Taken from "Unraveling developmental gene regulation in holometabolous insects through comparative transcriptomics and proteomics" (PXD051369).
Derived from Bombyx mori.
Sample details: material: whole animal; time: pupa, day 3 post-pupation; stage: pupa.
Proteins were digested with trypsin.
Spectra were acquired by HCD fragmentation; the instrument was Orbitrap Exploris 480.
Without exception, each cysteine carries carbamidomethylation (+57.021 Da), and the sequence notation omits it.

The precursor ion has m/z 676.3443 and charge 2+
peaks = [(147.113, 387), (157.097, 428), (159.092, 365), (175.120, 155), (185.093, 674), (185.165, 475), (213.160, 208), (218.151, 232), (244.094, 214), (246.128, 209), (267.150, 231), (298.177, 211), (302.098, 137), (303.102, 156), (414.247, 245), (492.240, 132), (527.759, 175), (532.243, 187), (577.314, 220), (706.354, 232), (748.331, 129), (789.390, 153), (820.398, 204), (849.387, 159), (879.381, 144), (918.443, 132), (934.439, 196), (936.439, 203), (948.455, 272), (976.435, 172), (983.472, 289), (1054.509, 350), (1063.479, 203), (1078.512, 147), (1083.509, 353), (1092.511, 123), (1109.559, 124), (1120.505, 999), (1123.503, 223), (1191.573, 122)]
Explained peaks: 147.11: y_1+, 218.15: y_2+, 789.39: y_7+, 983.47: y_9+, 492.24: y_9++, 1054.51: y_10+, 527.76: y_10++, 185.09: b_2+, 298.18: b_3+, 849.39: b_9+, 948.46: b_10+, 157.10: a_2+, 159.09: imm. W
Peptide: (+42.01)-AAIAGHDGNVWAK (prob. 80%)
Precursor neutral mass: 1350.674 Da